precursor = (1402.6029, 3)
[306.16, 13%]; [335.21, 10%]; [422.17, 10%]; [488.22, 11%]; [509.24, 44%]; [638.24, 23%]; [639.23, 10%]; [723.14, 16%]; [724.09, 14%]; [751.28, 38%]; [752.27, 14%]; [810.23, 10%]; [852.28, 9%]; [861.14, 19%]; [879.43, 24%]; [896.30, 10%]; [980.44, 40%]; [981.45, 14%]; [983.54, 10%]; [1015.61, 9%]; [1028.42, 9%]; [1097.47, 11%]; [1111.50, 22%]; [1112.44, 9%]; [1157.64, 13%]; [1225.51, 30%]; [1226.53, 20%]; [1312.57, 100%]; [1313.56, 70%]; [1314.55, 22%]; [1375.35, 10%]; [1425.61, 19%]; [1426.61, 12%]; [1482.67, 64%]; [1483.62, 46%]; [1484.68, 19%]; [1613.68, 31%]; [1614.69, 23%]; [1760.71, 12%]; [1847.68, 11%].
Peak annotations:
m/z 1312.57: y12
m/z 1313.56: y12 isotope
m/z 1482.67: y14
m/z 1483.62: y14 isotope
m/z 509.24: y5
m/z 980.44: y9
m/z 751.28: y7
m/z 1613.68: y15
m/z 1225.51: y11
m/z 879.43: y8
m/z 1614.69: y15 isotope
m/z 638.24: y6
m/z 1111.50: y10
m/z 1226.53: y11 isotope
m/z 1425.61: y13
m/z 723.14: b7
m/z 981.45: y9 isotope
m/z 752.27: y7 isotope
m/z 306.16: b3
m/z 1426.61: y13 isotope
m/z 1760.71: y16
m/z 1847.68: y17
m/z 1097.47: b11-H2O
m/z 335.21: y3
m/z 810.23: b8
m/z 422.17: y4
m/z 639.23: y6 isotope
m/z 983.54: b18^2
m/z 1112.44: y10 isotope
m/z 1028.42: b10
Call: FASMSAQSMSSMQESFVEMSSSSFMGISNMTQLESSTSK selected as M+1
Match confidence: probable
Monoisotopic mass: 4203.7761 Da; Cleavages seen: 20 of 38; Source protein: Titin (TTN, Q8WZ42); Residues: 34207-34245; Protein's organism: Homo sapiens; Measured neutral mass: 4204.787 Da (M+1 peak); Order taken from the database: F1-S3, M4-Q7, M9-S10, S11-E18, M19-S22, T37-K39

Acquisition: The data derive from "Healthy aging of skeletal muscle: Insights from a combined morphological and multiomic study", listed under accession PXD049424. The analysed material came from Homo sapiens. Sample conditions: material: skeletal muscle biopsy; clinical group: healthy (no neuromuscular disorder); extract: whole tissue protein lysate, tryptic digest. The enzyme used for digestion was trypsin. Acquired on Orbitrap Fusion Lumos with HCD. Fragment tolerance: 0.5 m/z.